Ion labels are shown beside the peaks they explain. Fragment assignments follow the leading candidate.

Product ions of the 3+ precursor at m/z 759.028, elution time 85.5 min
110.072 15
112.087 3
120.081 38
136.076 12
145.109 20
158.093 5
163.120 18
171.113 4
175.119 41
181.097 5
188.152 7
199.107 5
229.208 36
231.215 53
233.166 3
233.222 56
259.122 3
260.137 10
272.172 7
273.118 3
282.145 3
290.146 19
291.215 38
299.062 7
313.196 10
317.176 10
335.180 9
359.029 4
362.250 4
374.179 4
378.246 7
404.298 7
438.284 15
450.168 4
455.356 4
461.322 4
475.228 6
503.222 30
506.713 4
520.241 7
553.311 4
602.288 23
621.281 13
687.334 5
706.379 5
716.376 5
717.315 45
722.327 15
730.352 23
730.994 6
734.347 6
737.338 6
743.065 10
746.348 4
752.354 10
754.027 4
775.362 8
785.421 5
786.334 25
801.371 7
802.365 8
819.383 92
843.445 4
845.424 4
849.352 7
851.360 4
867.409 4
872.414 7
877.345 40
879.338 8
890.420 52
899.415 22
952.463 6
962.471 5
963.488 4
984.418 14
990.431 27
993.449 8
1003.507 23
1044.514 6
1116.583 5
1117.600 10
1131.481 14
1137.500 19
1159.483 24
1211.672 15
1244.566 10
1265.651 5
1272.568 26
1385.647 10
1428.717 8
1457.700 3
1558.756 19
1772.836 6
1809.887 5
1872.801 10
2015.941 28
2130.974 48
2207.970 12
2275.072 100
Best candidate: no confident match
Measured neutral mass: 2274.062 Da

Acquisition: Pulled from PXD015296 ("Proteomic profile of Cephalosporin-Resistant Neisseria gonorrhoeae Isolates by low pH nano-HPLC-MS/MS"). The biological source of the sample is Neisseria gonorrhoeae. The sample: material: cells; medium: GC agar; time: 20 h growth; extract: whole-cell lysate, tryptic peptides; itraq channels: reference strain ATCC 49226 (114) and three cephalosporin-resistant clinical isolates (115, 116, 117). The protease here was trypsin. Acquisition instrument: Q Exactive.